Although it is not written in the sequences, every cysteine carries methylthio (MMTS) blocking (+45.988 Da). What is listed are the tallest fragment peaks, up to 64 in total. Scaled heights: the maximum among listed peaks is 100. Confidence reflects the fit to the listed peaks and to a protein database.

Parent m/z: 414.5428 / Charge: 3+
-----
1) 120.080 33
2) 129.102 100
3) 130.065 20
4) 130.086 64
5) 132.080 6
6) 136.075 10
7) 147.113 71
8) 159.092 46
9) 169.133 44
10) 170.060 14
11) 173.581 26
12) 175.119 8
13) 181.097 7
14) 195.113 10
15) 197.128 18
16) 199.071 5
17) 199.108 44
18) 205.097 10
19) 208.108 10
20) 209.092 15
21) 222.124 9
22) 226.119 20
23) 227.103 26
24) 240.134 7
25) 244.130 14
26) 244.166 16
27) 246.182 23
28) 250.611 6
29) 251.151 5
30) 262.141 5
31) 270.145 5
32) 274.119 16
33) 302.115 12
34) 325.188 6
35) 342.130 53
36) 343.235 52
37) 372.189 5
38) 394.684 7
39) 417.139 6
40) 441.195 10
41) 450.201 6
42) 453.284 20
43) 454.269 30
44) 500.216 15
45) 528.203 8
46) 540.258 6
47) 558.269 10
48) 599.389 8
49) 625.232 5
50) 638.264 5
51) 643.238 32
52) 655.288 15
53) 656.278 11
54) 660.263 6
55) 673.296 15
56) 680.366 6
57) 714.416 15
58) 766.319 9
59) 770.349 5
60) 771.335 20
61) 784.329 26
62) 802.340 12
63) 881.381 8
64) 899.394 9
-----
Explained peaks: 129.102 (y1-H2O), 130.086 (y1-NH3), 147.113 (y1), 159.092 (W immonium), 169.133 (int PV-CO), 197.128 (int PV), 199.108 (a2), 209.092 (b2-H2O), 226.119 (int QP), 227.103 (b2), 244.130 (int DK), 246.182 (y2), 274.119 (int DW-CO), 302.115 (int DW), 325.188 (int QPV), 342.130 (b3), 343.235 (y3), 372.189 (int DKQ), 417.139 (int DWD), 441.195 (b7-H2O++), 450.201 (b7++), 453.284 (y4-H2O), 454.269 (y4-NH3), 558.269 (int WDKQ), 599.389 (y5), 625.232 (b5-H2O), 643.238 (b5), 714.416 (y6), 771.335 (b6), 881.381 (b7-H2O), 899.394 (b7)
Top candidate: PEDWDKQPVK (confidence 99%)
Elemental formula: C56H84N14O18 | Precursor mass error: -1.8 ppm | Bond coverage: 8 of 9 | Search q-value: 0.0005 | Taxon: Mus musculus | Precursor neutral mass: 1240.607 Da | Residues whose order the peaks leave open: P1-E2

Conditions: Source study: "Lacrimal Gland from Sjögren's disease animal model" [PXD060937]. The analysed material came from Mus musculus. Recorded for this sample: material: lacrimal gland; strain: BALB/c; health: healthy control; time: 38 weeks of age; extract: urea lysate, S-Trap tryptic digest. The digest was prepared with trypsin. Instrument and fragmentation method: Orbitrap Fusion ETD, HCD.